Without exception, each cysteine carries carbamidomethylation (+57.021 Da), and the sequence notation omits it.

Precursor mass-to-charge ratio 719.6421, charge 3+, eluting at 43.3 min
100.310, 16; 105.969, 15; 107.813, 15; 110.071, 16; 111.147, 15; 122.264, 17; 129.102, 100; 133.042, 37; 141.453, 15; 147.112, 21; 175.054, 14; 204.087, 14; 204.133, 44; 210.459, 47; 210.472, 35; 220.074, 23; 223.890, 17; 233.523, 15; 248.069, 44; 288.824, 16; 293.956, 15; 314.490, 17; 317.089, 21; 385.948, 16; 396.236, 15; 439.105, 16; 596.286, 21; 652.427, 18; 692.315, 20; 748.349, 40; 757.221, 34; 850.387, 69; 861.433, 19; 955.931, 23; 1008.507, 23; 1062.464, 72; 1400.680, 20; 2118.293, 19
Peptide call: CSSCFDPIKPDPEEGFSGK
Certainty: 90%
Mods: only the fixed ones; Formula: C92H137N23O33S2; Calculated mass: 2155.9191 Da; Error: -6.8 ppm; Share of listed intensity explained: 48%; Cleavages seen: 6 of 18; Protein: Uncharacterized protein LOC116305772 (LOC116305772, A0A6P8J095)
Peak assignments: {"147.112": "y1", "204.133": "y2", "850.387": "y8", "1062.464": "y10", "1400.680": "y13", "248.069": "b2", "757.221": "b6", "129.102": "y1-H2O", "317.089": "b3-H2O", "133.042": "a1", "220.074": "a2"}

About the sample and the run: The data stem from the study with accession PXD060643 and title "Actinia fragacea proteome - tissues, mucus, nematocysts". Source species: Actinia fragacea. Sample details: extract: SDT buffer protein extract, trypsin digest. The protein sample was treated with trypsin for digestion. Data were collected on Q Exactive HF.